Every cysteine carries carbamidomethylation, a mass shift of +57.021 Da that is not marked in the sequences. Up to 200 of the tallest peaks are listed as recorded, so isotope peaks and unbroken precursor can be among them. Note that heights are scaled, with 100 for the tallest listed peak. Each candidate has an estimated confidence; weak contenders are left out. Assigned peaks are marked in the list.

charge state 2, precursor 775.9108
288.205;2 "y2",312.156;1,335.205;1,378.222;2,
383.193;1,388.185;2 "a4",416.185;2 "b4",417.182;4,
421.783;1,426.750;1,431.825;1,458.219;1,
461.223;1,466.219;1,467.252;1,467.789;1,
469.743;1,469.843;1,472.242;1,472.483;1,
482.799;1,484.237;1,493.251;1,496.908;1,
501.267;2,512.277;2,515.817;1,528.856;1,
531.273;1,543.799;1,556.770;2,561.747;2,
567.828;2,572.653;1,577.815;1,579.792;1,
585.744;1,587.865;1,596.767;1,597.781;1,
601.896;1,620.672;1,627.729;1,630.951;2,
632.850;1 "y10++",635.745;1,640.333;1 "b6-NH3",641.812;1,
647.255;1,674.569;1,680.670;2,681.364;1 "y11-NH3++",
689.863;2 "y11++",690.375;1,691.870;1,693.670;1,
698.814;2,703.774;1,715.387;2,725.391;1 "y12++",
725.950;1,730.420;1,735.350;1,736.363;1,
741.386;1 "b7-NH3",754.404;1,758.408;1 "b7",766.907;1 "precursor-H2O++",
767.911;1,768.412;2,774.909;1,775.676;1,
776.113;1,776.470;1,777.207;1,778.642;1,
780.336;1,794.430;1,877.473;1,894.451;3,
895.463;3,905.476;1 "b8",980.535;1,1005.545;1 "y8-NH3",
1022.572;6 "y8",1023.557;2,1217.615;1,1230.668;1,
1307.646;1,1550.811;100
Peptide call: TANEIKTFTQEIR (90%)
Modified residues: none
Elemental formula: C67H111N19O23
Matched intensity: 11%
Bonds covered: 8 of 12
Species: Caulobacter vibrioides
Neutral mass: 1549.807 Da
Stretches of unproven order: K6-T7, T9-E11, I12-R13

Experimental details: Origin (species): Caulobacter vibrioides NA1000. Conditions of this sample: strain: NA1000; medium: PYE. Enzyme: trypsin. Instrument for these spectra: timsTOF Pro.